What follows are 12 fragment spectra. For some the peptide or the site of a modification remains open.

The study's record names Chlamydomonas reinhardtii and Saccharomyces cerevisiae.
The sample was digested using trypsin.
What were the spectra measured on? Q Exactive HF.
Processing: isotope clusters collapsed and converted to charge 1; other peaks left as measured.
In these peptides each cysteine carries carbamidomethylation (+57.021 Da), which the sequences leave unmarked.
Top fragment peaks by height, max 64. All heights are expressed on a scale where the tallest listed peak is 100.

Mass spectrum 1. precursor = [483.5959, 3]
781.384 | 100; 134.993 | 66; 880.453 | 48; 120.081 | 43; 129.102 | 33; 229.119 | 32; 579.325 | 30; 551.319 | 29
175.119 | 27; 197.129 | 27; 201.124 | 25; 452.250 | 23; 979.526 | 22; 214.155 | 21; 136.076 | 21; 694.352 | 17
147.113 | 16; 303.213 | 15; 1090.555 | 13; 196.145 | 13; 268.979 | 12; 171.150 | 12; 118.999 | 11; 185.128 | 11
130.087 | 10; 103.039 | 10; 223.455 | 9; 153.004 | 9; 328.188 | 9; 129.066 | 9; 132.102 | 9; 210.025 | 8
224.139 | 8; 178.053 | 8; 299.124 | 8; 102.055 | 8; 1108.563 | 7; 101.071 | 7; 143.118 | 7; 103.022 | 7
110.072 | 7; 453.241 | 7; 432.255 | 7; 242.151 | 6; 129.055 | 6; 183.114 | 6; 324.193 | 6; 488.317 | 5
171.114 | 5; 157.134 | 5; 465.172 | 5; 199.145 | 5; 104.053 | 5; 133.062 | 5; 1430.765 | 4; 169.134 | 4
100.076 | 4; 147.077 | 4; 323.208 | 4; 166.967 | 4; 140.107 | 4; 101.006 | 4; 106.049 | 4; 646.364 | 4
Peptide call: QIVEVVSDFEKR
Assignment confidence: 0.99
Fragment matches:
  175.119 y1 +R
  303.213 y2 +K
  432.255 y3 +E
  579.325 y4 +F
  694.352 y5 +D
  781.384 y6 +S
  880.453 y7 +V
  979.526 y8 +V
  1108.563 y9 +E
  242.151 b2 +QI
  1090.555 y9-H2O
  224.139 b2-H2O
  323.208 b3-H2O
  324.193 b3-NH3
  452.250 b4-H2O
  551.319 b5-H2O
  101.071 a1
  214.155 a2
  171.150 VV-CO internal
  199.145 VV internal
  201.124 VE-CO internal
  229.119 VE internal
  328.188 VEV internal
  102.055 Imm-E
  120.081 Imm-F

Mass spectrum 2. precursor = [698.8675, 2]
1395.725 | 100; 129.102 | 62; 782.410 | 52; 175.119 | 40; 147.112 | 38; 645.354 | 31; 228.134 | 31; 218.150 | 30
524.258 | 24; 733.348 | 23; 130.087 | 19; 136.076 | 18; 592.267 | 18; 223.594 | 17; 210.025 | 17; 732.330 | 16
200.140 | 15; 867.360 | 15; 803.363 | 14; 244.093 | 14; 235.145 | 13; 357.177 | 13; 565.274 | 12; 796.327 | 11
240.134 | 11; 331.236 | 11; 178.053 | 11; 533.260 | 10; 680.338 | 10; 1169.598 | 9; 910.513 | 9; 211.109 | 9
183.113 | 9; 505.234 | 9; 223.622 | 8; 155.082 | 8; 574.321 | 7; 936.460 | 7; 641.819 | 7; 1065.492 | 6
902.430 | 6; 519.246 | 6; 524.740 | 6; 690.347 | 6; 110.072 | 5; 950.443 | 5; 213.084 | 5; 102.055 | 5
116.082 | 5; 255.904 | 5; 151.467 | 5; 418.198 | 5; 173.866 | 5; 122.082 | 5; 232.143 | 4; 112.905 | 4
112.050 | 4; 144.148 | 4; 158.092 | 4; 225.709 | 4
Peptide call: LNEEKHANELAK with an M+1 precursor
Assignment confidence: 0.99
Fragment matches:
  147.112 y1 +K
  218.150 y2 +A
  331.236 y3 +L
  574.321 y5 +NE
  645.354 y6 +A
  782.410 y7 +H
  910.513 y8 +K
  641.819 y11²⁺ +NEE
  228.134 b2 +LN
  357.177 b3 +E
  936.460 b8
  1065.492 b9 +E
  533.260 b9²⁺
  129.102 y1-H2O
  130.087 y1-NH3
  211.109 b2-NH3
  524.740 b9-NH3²⁺
  200.140 a2
  1395.725 p
  102.055 Imm-E
  110.072 Imm-H

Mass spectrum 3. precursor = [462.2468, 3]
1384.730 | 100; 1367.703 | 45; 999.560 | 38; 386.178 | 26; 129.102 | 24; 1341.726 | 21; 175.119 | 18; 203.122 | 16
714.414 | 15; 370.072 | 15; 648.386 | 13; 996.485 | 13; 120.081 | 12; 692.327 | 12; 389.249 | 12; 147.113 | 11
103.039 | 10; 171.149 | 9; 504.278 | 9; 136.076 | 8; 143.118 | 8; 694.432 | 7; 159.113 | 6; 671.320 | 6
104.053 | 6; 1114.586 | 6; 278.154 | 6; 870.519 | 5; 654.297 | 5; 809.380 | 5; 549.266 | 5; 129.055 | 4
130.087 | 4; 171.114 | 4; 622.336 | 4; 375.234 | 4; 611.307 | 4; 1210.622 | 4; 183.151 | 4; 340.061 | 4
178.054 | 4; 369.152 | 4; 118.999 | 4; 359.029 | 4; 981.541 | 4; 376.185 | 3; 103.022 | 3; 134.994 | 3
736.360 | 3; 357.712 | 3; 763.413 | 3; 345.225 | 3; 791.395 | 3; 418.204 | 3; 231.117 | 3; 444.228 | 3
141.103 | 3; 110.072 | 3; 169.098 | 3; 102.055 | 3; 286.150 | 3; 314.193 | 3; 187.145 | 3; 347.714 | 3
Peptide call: (+43.01)-ARDERPLDTIR
Assignment confidence: 0.90
Fragment matches:
  175.119 y1 +R
  389.249 y3 +TI
  504.278 y4 +D
  714.414 y6 +PL
  357.712 y6²⁺
  870.519 y7 +R
  999.560 y8 +E
  1114.586 y9 +D
  386.178 b3 +(+43.01)-ARD
  671.320 b5 +ER
  996.485 b8 +PLD
  549.266 b9²⁺ +T
  1210.622 b10 +I
  981.541 y8-H2O
  369.152 b3-NH3
  654.297 b5-NH3
  1384.730 p
  102.055 Imm-E

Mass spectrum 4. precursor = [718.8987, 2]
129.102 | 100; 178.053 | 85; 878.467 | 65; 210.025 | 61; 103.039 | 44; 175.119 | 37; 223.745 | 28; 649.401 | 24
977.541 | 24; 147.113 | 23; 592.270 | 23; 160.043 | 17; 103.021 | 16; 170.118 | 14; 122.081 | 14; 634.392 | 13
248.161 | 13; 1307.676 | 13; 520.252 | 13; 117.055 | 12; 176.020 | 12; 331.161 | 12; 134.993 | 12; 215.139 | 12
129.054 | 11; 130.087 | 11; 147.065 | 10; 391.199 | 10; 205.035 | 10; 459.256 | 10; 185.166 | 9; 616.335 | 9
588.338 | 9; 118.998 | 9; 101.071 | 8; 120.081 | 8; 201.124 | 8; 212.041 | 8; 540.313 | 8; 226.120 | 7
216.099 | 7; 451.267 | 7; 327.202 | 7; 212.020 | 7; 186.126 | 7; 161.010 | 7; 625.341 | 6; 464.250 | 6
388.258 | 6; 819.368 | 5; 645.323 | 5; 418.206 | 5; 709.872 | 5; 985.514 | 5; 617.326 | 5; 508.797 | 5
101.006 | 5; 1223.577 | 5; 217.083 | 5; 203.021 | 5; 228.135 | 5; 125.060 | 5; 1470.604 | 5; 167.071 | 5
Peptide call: KSDKVNDVVYIR with an M+1 precursor
Assignment confidence: 0.99
Fragment matches:
  175.119 y1 +R
  451.267 y3 +YI
  649.401 y5 +VV
  878.467 y7 +ND
  977.541 y8 +V
  1307.676 y11 +SDK
  331.161 b3 +KSD
  459.256 b4 +K
  540.313 b5-H2O

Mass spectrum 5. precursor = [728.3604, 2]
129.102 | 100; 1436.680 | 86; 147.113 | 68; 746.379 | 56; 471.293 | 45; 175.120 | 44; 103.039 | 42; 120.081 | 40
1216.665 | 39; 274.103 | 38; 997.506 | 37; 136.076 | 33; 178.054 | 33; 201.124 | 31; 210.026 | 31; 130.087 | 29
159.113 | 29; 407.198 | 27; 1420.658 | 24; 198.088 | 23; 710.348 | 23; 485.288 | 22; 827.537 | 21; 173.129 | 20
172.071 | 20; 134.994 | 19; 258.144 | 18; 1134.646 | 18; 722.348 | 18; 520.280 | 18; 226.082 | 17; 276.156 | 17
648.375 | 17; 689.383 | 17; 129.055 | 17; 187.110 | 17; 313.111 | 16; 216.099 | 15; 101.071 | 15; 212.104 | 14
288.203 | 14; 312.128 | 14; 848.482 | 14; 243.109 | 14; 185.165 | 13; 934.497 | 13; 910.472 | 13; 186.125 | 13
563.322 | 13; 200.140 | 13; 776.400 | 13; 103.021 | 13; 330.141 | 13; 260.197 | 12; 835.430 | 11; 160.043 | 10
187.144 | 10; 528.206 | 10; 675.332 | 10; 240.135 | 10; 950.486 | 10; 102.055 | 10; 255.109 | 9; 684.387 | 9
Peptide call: QNSQSFDKLMEK with an M+1 precursor
Assignment confidence: 0.90
Fragment matches:
  147.113 y1 +K
  276.156 y2 +E
  407.198 y3 +M
  520.280 y4 +L
  648.375 y5 +K
  910.472 y7 +FD
  997.506 y8 +S
  243.109 b2 +QN
  330.141 b3 +S
  129.102 y1-H2O
  130.087 y1-NH3
  258.144 y2-H2O
  746.379 y6-NH3
  226.082 b2-NH3
  312.128 b3-H2O
  313.111 b3-NH3
  528.206 b5-NH3
  101.071 a1
  102.055 Imm-E
  120.081 Imm-F

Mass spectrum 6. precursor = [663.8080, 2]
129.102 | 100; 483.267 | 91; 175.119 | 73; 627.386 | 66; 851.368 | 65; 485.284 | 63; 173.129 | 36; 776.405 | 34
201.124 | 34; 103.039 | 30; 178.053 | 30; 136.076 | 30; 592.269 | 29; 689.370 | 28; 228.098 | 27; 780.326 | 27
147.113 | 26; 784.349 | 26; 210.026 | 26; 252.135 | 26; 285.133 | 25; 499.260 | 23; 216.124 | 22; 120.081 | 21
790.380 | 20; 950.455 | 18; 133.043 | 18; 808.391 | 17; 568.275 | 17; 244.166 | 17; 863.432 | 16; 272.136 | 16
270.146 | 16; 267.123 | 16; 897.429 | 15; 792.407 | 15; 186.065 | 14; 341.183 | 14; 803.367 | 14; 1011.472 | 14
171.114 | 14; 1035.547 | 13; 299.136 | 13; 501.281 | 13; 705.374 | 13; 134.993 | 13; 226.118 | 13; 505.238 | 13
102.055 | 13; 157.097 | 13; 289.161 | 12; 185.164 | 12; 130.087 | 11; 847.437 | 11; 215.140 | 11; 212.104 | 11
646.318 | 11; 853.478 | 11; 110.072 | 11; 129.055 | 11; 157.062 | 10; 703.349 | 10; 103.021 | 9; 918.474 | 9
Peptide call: (+43.01)-LTFCNTAVSDR
Assignment confidence: 0.40
Runners-up: none of these, 0.60
Fragment matches:
  175.119 y1 +R
  157.097 b1 +(+43.01)-L
  780.326 b6
  851.368 b7 +A
  950.455 b8 +V
  272.136 y2-H2O
  129.102 a1
  120.081 Imm-F
  133.043 Imm-C(cam)

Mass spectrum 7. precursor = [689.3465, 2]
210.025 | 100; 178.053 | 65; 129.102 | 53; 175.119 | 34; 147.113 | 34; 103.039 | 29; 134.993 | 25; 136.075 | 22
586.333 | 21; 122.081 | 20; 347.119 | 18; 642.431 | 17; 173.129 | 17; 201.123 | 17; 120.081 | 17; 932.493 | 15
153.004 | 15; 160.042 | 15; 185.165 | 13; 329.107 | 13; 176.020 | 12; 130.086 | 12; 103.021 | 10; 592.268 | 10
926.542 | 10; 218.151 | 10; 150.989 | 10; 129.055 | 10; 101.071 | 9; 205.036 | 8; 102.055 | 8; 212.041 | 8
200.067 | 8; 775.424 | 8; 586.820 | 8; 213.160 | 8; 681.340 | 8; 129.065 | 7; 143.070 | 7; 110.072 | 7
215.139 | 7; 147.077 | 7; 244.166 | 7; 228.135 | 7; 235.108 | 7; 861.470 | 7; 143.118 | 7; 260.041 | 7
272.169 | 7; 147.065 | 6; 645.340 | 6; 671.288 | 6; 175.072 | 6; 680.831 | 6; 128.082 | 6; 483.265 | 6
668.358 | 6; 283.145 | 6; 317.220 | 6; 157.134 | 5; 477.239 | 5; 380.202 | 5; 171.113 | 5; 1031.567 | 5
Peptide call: (+43.01)-SSEVADKSVDVAK
Assignment confidence: 0.85
Runners-up: none of these, 0.15
Fragment matches:
  147.113 y1 +K
  218.151 y2 +A
  317.220 y3 +V
  861.470 y8
  932.493 y9 +A
  1031.567 y10 +V
  347.119 b3 +(+43.01)-SSE
  129.102 y1-H2O
  130.086 y1-NH3
  201.123 y2-NH3
  200.067 b2-H2O
  329.107 b3-H2O
  680.831 p-NH3²⁺
  102.055 Imm-E

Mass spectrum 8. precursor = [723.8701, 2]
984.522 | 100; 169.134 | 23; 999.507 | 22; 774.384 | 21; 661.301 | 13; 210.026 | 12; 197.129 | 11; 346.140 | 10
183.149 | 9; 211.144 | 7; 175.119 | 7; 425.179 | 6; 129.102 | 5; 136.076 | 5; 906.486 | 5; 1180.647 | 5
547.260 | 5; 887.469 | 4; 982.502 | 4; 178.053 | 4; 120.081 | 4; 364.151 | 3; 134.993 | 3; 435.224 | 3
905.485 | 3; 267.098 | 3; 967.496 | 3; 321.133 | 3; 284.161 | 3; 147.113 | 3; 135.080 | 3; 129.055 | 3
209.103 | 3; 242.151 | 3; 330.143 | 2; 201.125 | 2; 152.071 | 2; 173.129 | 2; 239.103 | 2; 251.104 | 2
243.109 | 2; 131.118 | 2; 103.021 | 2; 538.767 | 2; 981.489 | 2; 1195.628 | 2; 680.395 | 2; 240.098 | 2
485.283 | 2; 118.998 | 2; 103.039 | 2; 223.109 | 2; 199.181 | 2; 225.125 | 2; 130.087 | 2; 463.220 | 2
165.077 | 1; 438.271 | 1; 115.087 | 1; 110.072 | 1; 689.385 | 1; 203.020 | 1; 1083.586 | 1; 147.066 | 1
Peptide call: YSP(+15.99)VPIINGGNGSR
Assignment confidence: 0.25
Runners-up: none of these, 0.75
Fragment matches:
  175.119 y1 +R
  547.260 y6
  661.301 y7 +N
  774.384 y8 +I
  887.469 y9 +I
  984.522 y10 +P
  1083.586 y11 +V
  251.104 b2 +YS
  364.151 b3 +P(+15.99)
  463.220 b4 +V
  967.496 y10-NH3
  346.140 b3-H2O
  223.109 a2
  435.224 a4
  169.134 VP-CO internal
  183.149 PI-CO internal
  197.129 VP internal
  211.144 PI internal
  438.271 PIIN internal
  136.076 Imm-Y

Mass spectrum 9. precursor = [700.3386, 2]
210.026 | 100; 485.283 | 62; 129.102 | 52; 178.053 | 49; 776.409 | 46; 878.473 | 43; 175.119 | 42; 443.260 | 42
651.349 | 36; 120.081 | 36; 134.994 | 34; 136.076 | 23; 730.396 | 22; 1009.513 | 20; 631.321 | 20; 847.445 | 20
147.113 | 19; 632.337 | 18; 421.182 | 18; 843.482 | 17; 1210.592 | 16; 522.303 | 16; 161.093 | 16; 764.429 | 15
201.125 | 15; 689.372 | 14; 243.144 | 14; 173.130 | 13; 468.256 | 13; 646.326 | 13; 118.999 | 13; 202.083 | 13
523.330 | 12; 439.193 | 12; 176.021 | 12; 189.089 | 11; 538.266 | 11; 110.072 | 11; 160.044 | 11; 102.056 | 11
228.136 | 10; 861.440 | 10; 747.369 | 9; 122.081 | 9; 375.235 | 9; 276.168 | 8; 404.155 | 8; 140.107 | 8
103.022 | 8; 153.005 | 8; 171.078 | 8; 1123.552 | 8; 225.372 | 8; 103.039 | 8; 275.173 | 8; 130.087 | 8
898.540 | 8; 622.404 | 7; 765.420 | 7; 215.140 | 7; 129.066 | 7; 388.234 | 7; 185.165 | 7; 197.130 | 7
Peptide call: TSSNMNIEFVTR with an M+1 precursor
Assignment confidence: 0.99
Fragment matches:
  175.119 y1 +R
  276.168 y2 +T
  375.235 y3 +V
  522.303 y4 +F
  651.349 y5 +E
  764.429 y6 +I
  878.473 y7 +N
  1009.513 y8 +M
  1123.552 y9 +N
  1210.592 y10 +S
  189.089 b2 +TS
  861.440 y7-NH3
  171.078 b2-H2O
  161.093 a2
  102.056 Imm-E
  120.081 Imm-F

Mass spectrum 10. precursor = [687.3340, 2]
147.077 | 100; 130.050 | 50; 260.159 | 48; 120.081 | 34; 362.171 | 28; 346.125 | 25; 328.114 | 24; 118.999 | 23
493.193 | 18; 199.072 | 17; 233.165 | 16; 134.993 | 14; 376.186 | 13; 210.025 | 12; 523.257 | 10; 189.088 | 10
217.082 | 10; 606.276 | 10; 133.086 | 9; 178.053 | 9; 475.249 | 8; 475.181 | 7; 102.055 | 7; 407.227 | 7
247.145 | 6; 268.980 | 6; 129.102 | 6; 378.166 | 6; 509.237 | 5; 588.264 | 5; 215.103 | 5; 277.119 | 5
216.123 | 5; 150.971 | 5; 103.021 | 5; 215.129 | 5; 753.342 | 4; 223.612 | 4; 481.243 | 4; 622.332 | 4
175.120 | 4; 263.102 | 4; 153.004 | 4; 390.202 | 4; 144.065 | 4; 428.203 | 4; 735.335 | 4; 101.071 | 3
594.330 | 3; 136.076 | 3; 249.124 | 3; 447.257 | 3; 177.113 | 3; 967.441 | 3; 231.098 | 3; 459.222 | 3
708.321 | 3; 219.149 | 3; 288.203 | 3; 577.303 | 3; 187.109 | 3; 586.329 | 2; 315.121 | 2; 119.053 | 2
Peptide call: DTEFLFDVFIQ
Assignment confidence: 0.99
Fragment matches:
  147.077 y1 +Q
  260.159 y2 +I
  407.227 y3 +F
  217.082 b2 +DT
  346.125 b3 +E
  493.193 b4 +F
  606.276 b5 +L
  753.342 b6 +F
  967.441 b8 +DV
  130.050 y1-NH3
  390.202 y3-NH3
  199.072 b2-H2O
  328.114 b3-H2O
  475.181 b4-H2O
  588.264 b5-H2O
  735.335 b6-H2O
  189.088 a2
  187.109 DV-CO internal
  215.103 DV internal
  219.149 VF-CO internal
  231.098 TE internal
  247.145 VF internal
  249.124 EF-CO internal
  263.102 FD internal
  277.119 EF internal
  362.171 FDV internal
  376.186 LFD internal
  378.166 TEF internal
  509.237 FDVF internal
  523.257 FLFD internal
  101.071 Imm-Q
  102.055 Imm-E
  120.081 Imm-F

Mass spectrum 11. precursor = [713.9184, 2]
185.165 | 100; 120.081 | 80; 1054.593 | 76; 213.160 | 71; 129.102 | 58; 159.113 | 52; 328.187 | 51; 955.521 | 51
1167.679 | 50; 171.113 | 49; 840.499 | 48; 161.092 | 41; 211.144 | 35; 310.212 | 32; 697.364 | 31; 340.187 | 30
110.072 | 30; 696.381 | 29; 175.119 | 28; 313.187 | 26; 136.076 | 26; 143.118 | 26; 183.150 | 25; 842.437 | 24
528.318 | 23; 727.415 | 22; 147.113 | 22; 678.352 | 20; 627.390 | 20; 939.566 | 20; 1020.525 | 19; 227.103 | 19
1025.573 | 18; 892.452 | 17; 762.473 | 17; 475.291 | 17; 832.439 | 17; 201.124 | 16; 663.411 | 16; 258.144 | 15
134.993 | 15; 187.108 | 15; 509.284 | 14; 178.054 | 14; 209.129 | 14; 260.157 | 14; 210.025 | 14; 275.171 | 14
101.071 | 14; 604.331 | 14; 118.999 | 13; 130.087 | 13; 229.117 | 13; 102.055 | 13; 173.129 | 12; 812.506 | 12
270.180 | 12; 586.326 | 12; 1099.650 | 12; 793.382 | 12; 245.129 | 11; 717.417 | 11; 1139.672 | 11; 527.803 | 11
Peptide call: VLDPSKPFLGLVAA
Assignment confidence: 0.65
Runners-up: none of these, 0.35
Fragment matches:
  161.092 y2 +AA
  260.157 y3 +V
  1099.650 y11
  213.160 b2 +VL
  328.187 b3 +D
  1054.593 b10
  527.803 b10²⁺
  1167.679 b11 +L
  185.165 a2
  270.180 GLV internal
  313.187 PSK internal
  528.318 PFLGL internal
  627.390 PFLGLV internal
  120.081 Imm-F

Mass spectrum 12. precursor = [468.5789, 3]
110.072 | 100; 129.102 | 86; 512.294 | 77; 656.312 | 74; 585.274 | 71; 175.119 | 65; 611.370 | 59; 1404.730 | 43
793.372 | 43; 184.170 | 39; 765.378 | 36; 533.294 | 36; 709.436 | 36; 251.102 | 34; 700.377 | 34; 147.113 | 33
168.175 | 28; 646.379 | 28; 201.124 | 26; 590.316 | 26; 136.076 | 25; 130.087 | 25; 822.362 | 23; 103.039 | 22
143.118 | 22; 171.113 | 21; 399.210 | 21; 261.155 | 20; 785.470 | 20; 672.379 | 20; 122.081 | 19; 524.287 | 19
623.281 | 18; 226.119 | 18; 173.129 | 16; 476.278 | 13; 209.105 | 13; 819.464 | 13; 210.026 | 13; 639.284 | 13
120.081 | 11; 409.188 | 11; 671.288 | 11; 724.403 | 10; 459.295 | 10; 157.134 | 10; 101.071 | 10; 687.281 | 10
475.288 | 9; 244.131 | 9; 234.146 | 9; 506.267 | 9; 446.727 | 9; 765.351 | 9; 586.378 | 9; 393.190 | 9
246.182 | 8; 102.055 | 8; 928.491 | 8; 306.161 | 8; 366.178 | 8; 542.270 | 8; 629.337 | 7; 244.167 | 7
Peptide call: (+43.01)-RVNGDAHVISHR
Assignment confidence: 0.70
Runners-up: none of these, 0.30
Fragment matches:
  175.119 y1 +R
  399.210 y3 +SH
  512.294 y4 +I
  611.370 y5 +V
  819.464 y7 +AH
  585.274 b5
  656.312 b6 +A
  793.372 b7 +H
  446.727 b8²⁺ +V
  639.284 b6-NH3
  765.378 a7
  110.072 Imm-H